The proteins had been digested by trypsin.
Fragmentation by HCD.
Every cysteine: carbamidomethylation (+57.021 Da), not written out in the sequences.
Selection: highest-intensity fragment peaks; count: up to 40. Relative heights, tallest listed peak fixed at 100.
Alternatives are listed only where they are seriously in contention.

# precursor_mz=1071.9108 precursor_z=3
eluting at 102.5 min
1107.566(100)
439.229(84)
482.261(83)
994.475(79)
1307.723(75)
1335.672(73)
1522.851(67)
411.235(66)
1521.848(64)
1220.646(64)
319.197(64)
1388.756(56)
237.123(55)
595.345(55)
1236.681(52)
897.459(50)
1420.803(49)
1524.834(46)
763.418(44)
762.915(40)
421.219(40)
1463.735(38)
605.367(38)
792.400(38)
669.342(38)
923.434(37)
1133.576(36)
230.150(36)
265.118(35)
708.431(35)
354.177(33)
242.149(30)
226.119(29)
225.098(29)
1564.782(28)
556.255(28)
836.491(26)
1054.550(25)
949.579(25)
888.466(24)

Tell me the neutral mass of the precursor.
3212.711 Da, which is the difference m/z − 1.00728 multiplied by 3.

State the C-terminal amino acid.
Lysine, written K.

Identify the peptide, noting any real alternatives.
1. TLSHPQQMALLDQTKTLAESALQLLYTAK [99%]

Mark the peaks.
* 225.10 = int SH
* 226.12 = int PQ
* 230.15 = int TK
* 237.12 = int YT-CO
* 242.15 = int LQ
* 265.12 = int YT
* 319.20 = y3
* 354.18 = int PQQ
* 411.24 = a4
* 421.22 = b4-H2O
* 439.23 = b4
* 482.26 = y4
* 556.26 = int PQQMA
* 595.35 = y5
* 669.34 = int PQQMAL
* 708.43 = y6
* 792.40 = b7
* 836.49 = y7
* 888.47 = b16-H2O 2+
* 897.46 = b16 2+
* 923.43 = b8
* 949.58 = y8
* 994.48 = b9
* 1107.57 = b10
* 1220.65 = b11
* 1236.68 = y11
* 1307.72 = y12
* 1335.67 = b12
* 1420.80 = y13
* 1463.74 = b13
* 1521.85 = y14
* 1522.85 = y14 isotope
* 1564.78 = b14

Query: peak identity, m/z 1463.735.
m/z 1463.735, ion b13, the first 13 residues (TLSHPQQMALLDQ), charge 1+.

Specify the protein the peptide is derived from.
Talin-1 (TLN1, Q9Y490), residues 1752 to 1780.

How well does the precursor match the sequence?
A theoretical m/z of 1071.9111 puts the error at -0.3 ppm.